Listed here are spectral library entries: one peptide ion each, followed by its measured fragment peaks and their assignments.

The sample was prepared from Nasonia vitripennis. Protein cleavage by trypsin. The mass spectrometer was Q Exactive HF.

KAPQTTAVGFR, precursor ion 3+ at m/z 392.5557
-----
84.045;21 (imm. Q-17)
84.081;57 (imm. K-17)
86.097;100
87.056;6
88.040;8
101.071;8 (imm. Q)
104.053;14
110.072;11
113.071;6
115.087;9
120.081;48 (imm. F)
129.102;90
130.086;20
131.081;7
133.043;19
136.076;19
142.123;7
143.117;12
144.012;8
145.097;6
147.113;39
149.023;45
158.092;8 (y1-17)
167.033;9
167.081;6
171.113;6
173.092;6
173.128;21
175.119;45 (y1)
177.102;8
178.064;14
183.112;9 (b2-17)
185.092;7
187.144;21
191.118;10
198.087;6
199.131;7
200.139;9 (b2)
201.123;10
215.139;7
218.150;23
226.118;25
232.139;9
239.641;7 (y4^2)
244.165;7
246.133;8
254.647;12 (b5-18^2)
269.159;6
282.662;6
287.653;8
288.201;8
289.097;13
296.165;28
296.663;13
297.157;7 (int(APQ))
304.161;6
305.171;19 (b6-18^2)
309.156;8 (int(PQT-18))
314.217;9
322.188;8 (y2)
327.166;7 (int(PQT))
329.653;13
336.189;35
362.188;16
364.177;7
365.219;13
369.196;7
375.208;6
379.208;95 (y3)
383.671;8
384.162;9
387.511;6
417.708;11
420.135;9
422.215;9
424.203;7
425.252;11 (b4)
432.282;12
451.229;17
464.201;6
478.277;63 (y4)
481.228;6
496.259;24
508.291;15 (b5-18)
520.253;6
522.251;6
526.293;6 (b5)
549.314;74 (y5)
564.270;6
574.318;9
583.275;10
607.288;17
609.340;8 (b6-18)
624.312;6
647.277;11
650.361;16 (y6)
657.295;7
671.376;18
672.370;6
698.382;11 (b7)
-----
ID confidence: 99%

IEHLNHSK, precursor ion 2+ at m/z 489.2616
-----
76.161;9
84.081;46 (imm. K-17)
86.097;73 (imm. L/I)
91.058;12
110.072;44 (imm. H)
129.102;48 (y1-18)
147.113;32 (y1)
214.800;12
215.139;56 (a2)
234.146;17 (y2)
243.134;16 (b2)
249.098;11 (int(EH-18))
267.109;11 (int(EH))
302.457;20
359.194;33 (y6-18^2)
368.198;100 (y6^2)
371.203;10 (y3)
380.194;34 (b3)
400.984;13
418.995;80
423.715;19 (y7-18^2)
432.716;11 (y7^2)
457.247;12
485.245;33 (y4)
598.328;33 (y5)
735.385;33 (y6)
-----
ID confidence: 99%

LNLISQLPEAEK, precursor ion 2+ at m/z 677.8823
-----
101.071;7 (imm. Q)
102.055;5 (imm. E)
110.071;19
120.081;46
127.087;6
129.102;45 (y1-18)
130.065;4
130.086;9 (y1-17)
136.076;32
143.118;4
145.097;5
147.112;17 (y1)
157.133;5
159.092;4
166.086;12
171.112;6
173.092;7
173.128;9
175.089;5
175.119;10
181.097;4
183.112;11
183.149;9
185.128;5
185.165;11
187.107;23
189.086;4
197.129;6
199.107;5
199.180;14
200.139;15 (a2)
201.123;32
207.113;6
211.107;10 (b2-17)
211.143;4
213.159;5
215.103;17
215.139;5
216.097;6
217.081;4
226.154;5
227.102;4
227.176;6
228.134;100 (b2)
229.116;19
235.107;4
240.133;4
244.165;10
249.123;8
268.165;4
275.208;7
294.179;4
296.196;8
298.138;5 (int(PEA))
312.191;5
313.121;6
328.186;23
329.184;9 (y3-18)
341.218;56 (b3)
347.193;7 (y3)
409.280;11
425.268;5
427.180;6 (int(PEAE))
487.765;4
494.241;4
494.747;5
555.275;5 (y5-18)
573.287;54 (y5)
682.341;4
686.372;15 (y6)
696.356;7
746.389;6
749.375;5
755.357;4
794.896;6
795.385;4
797.394;5
803.406;23
805.374;5
814.426;6 (y7)
828.418;5
829.438;8
840.893;4
841.397;6
851.441;4
859.944;5
860.449;7
897.425;5
901.461;68 (y8)
928.495;6
974.537;7
975.525;4
987.483;5
988.487;8
989.472;5
995.504;4
1014.547;28 (y9)
1041.541;5
1127.627;13 (y10)
1165.551;4
-----
ID confidence: 98%

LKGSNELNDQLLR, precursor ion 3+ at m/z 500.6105
-----
104.053;5
110.071;12
117.102;7
120.081;45
127.086;8
129.065;5
129.102;100
130.065;18
130.086;22
132.080;6
136.075;38
141.102;12 (b3-18^2)
143.117;13
147.112;30
155.081;5
157.133;3
159.077;3
159.091;9
159.112;3
169.133;17
171.111;5
175.119;33 (y1)
183.112;3
185.091;3
185.164;3
186.123;9
187.107;6
197.128;3
199.179;6
200.103;5
200.138;5
201.122;5
207.111;3
211.107;5
215.138;3
217.136;16
221.128;14
228.134;14
235.107;8
240.132;3
242.186;5 (b2)
244.107;6
258.143;5
260.196;6
271.176;3 (y2-17)
272.175;3
274.187;5
288.202;15 (y2)
310.174;8
322.185;5
357.173;3 (int(NEL))
360.224;3
387.266;3
401.285;14 (y3)
442.742;7
469.219;3
486.774;5
512.317;3 (y4-17)
515.326;7
516.245;3
522.290;7
523.301;2
529.345;11 (y4)
565.623;3
571.819;7
574.797;3
595.300;3
598.260;12
599.340;2
603.818;3
604.321;10
609.317;7
610.314;7
611.310;3 (b6-18)
612.297;5 (b6-17)
627.336;7
629.325;24 (b6)
636.351;17
644.371;14 (y5)
651.297;3
656.822;8
674.341;7
691.863;15
692.373;13
700.367;3
700.870;3
737.409;3
741.395;9
753.420;6
758.415;29 (y6)
769.372;3
774.368;3
788.423;5
799.409;5
801.370;9
802.421;7
921.472;3
972.541;3
1043.570;8
1068.536;3
-----
ID confidence: 99%

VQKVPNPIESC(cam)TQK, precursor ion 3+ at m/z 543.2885
-----
115.086;5
117.101;7
120.081;86
129.102;93 (y1-18)
130.086;18 (y1-17)
136.075;27
147.112;29 (y1)
175.086;9
175.118;24
183.149;22
185.164;18
193.097;16
197.092;15
211.107;4 (b2-17)
211.144;4
212.102;19
215.139;8
218.149;4
219.149;4 (b4-18^2)
221.091;16
226.117;4
228.134;22 (b2)
233.163;12
234.144;5
235.107;96
239.150;4
240.097;9
240.133;4
243.133;9
254.112;13
261.156;5
263.102;21
274.187;65
275.167;6 (y2)
301.187;4
325.147;4
325.189;9 (b6-17^2)
329.658;8
331.196;11
335.146;16
335.191;4
356.228;13 (b3)
368.228;10
369.664;15
373.175;12
376.218;5 (y3)
382.227;20 (b7^2)
389.212;9
394.241;4
398.239;39
424.769;9
455.297;20 (b4)
481.733;18 (y8^2)
490.263;10
518.254;13
549.250;7
553.278;27
587.316;14
593.345;5
593.843;17
594.355;15
600.812;9
609.818;29
614.321;4
619.253;20
619.294;16
623.282;17 (y5)
624.355;9
645.312;10
658.316;4
664.267;11
666.394;19 (b6)
667.389;13
674.342;17
675.337;11
676.326;36
683.355;60
686.382;13
700.815;18
702.322;16
709.824;9
716.363;12
734.317;15 (y6-18)
738.328;17
745.346;22
746.339;10
752.321;89 (y6)
761.409;12
763.355;84
765.318;30
766.317;100
773.381;4
829.445;11
837.394;11
856.453;5
862.418;10
864.379;5
865.391;33
962.458;21 (y8)
1173.557;16 (y10)
-----
ID confidence: 99%